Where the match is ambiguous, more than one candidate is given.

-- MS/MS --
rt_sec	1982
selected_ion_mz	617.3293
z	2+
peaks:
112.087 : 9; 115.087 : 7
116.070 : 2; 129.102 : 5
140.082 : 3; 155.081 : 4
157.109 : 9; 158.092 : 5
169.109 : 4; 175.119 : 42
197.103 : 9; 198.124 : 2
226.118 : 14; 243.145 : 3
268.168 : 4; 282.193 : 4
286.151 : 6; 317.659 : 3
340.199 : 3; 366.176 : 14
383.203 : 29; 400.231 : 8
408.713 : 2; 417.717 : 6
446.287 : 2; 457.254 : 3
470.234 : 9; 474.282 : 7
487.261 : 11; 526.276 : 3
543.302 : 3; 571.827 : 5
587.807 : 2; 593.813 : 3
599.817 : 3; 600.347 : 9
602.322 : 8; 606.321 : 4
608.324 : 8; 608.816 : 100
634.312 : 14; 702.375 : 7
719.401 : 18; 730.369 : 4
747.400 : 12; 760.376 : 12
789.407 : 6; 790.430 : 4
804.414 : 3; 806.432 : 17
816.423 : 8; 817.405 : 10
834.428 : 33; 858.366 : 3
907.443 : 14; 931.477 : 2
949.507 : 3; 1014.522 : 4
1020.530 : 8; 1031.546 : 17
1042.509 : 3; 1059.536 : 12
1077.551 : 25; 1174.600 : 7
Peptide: RGIFC(cam)ISPQR
How sure: 99%
PTMs: carbamidomethylation on C5
Calculated monoisotopic mass: 1232.6448 Da
Intensity explained: 81%
Cleavages seen: 9 of 9
Precursor neutral mass: 1232.644 Da
Order not fixed by the main ion series: none
Ion assignments: imm(R-NH3) (112.087), y1-H2O (157.109), y1-NH3 (158.092), y1 (175.119), b2-NH3 (197.103), int PQ-CO (198.124), int PQ (226.118), y2-NH3 (286.151), b5(2+) (317.659), y3-NH3 (383.203), y3 (400.231), b7-H2O(2+) (408.713), b7(2+) (417.717), a4 (446.287), b4-NH3 (457.254), y4-NH3 (470.234), b4 (474.282), y4 (487.261), y5 (600.347), a5 (606.321), prec-H2O(2+) (608.324), prec-NH3(2+) (608.816), b5 (634.312), a6 (719.401), b6-NH3 (730.369), b6 (747.400), y6 (760.376), a7 (806.432), b7-H2O (816.423), b7-NH3 (817.405), b7 (834.428), y7 (907.443), b8 (931.477), y8 (1020.530), a9 (1031.546), b9-NH3 (1042.509), b9 (1059.536), y9 (1077.551)

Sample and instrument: Sample details: run type: standard. Fragmentation technique: HCD. The peptides are synthetic standards.